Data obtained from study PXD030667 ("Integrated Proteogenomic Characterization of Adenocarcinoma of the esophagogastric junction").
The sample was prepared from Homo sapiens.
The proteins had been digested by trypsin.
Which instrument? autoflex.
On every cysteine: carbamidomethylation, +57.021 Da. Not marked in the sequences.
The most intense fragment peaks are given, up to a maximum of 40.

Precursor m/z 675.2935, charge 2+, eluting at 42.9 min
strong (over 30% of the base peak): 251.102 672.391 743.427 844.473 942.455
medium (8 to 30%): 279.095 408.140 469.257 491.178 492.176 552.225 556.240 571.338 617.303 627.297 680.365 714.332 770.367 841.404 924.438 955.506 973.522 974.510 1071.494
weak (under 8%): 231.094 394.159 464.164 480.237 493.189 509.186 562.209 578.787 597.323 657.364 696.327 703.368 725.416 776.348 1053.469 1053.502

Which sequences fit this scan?
DYETATLS(ph)EIK
Est. probability: 0.99

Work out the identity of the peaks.
556.240 (y4), 770.367 (y6), 841.404 (y7), 942.455 (y8), 1071.494 (y9), 279.095 (b2), 408.140 (b3), 509.186 (b4), 571.338 (y5-H3PO4), 672.391 (y6-H3PO4), 743.427 (y7-H3PO4), 844.473 (y8-H3PO4), 924.438 (y8-H2O), 973.522 (y9-H3PO4), 491.178 (b4-H2O), 562.209 (b5-H2O), 776.348 (b7-H2O), 251.102 (a2), 394.159 (int(YET))

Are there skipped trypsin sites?
No, none.

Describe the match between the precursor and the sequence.
Theoretical m/z 675.2972; mass error -5.6 ppm.

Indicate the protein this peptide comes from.
Alpha-actinin-1 (ACTN1, P12814), residues 421 to 431.

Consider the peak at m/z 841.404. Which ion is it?
For m/z 841.404, the assignment is y7: the last 7 residues (ATLSEIK), charge 1+.